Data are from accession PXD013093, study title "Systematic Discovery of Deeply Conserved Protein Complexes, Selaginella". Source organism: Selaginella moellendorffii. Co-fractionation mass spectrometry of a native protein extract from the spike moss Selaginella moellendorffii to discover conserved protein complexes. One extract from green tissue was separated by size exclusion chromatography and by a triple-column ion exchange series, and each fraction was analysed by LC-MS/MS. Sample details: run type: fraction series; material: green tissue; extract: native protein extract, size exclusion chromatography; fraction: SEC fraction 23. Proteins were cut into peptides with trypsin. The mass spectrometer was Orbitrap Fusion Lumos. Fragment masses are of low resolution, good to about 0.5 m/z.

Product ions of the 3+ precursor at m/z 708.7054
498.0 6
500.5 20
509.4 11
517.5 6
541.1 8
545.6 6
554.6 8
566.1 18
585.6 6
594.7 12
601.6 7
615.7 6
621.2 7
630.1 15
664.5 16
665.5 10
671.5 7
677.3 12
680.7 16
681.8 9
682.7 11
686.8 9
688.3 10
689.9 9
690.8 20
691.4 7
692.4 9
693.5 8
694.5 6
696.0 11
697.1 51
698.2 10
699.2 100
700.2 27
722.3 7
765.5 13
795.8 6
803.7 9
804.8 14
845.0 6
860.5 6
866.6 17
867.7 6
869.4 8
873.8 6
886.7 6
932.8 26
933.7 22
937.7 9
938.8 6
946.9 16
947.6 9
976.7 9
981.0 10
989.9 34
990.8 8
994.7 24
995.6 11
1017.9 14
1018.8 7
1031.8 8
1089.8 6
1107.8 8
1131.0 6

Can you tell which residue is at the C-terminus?
Lysine, written K.

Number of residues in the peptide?
19 residues.

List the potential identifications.
DRPFVTSTIIGATTM[Oxidation]EQLK [near certain]

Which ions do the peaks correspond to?
517.5,y4+
664.5,y5+
765.5,y6+
866.6,y7+
937.7,y8+
994.7,y9+
498.0,y9++
1107.8,y10+
554.6,y10++
803.7,b7+
1017.9,b9+
509.4,b9++
566.1,b10++
594.7,b11++
630.1,b12++
680.7,b13++
804.8,b15++
989.9,b18++
500.5,b9-H2O++ or y4-NH3+
867.7,y7+ iso1
938.8,y8+ iso1
995.6,y9+ iso1
1018.8,b9+ iso1

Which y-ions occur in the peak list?
y4, y5, y6, y7, y8, y9 and y10.